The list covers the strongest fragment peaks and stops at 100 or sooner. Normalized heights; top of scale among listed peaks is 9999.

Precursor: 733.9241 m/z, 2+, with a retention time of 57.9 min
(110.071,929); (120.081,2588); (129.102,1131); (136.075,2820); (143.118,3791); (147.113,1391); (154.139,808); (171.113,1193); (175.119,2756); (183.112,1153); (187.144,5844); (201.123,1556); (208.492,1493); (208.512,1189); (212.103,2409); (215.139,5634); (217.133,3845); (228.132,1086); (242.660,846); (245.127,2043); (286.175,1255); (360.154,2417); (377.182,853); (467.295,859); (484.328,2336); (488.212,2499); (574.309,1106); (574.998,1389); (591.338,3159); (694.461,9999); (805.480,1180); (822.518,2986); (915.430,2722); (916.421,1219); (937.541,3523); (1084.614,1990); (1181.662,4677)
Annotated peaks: 120.081 [imm(F)] | 175.119 [y1] | 187.144 [a2] | 215.139 [b2] | 217.133 [internal-PF-CO] | 245.127 [internal-PF] | 286.175 [b3] | 360.154 [internal-PFD] | 467.295 [y4-NH3] | 484.328 [y4] | 488.212 [internal-PFDQ] | 591.338 [y10++] | 694.461 [y6] | 822.518 [y7] | 937.541 [y8] | 1084.614 [y9] | 1181.662 [y10]
Suggested sequence: TLAPFDQPLPVLR
Reliability: 99%
Mods: none
Formula: C69H111N17O18
Calculated monoisotopic mass: 1465.8293 Da
Precursor mass error: +3.0 ppm
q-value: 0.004
Observed mass: 1465.834 Da
Order not shown by the fragments: T1-L2, P8-L9, P10-L12

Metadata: Proteins were subjected to digestion with trypsin. Acquired on Q Exactive with HCD.